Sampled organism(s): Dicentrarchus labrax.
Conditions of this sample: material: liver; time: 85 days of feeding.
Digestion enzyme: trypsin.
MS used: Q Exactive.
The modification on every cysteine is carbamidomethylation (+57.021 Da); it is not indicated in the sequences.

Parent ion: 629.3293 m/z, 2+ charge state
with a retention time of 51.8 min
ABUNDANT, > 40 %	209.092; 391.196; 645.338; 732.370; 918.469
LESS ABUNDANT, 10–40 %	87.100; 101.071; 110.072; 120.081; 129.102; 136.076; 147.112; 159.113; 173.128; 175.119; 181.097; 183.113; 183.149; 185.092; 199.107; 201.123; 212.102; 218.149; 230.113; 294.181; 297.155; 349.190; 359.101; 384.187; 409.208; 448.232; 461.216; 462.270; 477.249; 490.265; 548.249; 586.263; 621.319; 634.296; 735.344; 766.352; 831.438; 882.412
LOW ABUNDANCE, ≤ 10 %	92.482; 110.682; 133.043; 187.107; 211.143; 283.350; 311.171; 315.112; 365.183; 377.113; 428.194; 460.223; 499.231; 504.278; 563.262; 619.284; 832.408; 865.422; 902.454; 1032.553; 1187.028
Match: EPISVSPAQMAK - secure
Mods: none; Elemental formula: C54H92N14O18S; Precursor mass error: +0.5 ppm; Explained intensity: 42%; From protein: Carbonic anhydrase (cahz, A0A8P4KG53); Location: 213-224
Fragment assignments: 101.07 [Imm-Q]; 129.10 [y1-H2O]; 147.11 [y1]; 199.11 [a2]; 201.12 [y2-NH3]; 209.09 [b2-H2O]; 218.15 [y2]; 297.16 [int. PAQ]; 349.19 [y3]; 384.19 [int. SPAQ]; 409.21 [b4-H2O]; 428.19 [int. PAQM]; 460.22 [y4-NH3]; 477.25 [y4]; 499.23 [int. PAQMA]; 645.34 [y6]; 732.37 [y7]; 831.44 [y8]; 918.47 [y9]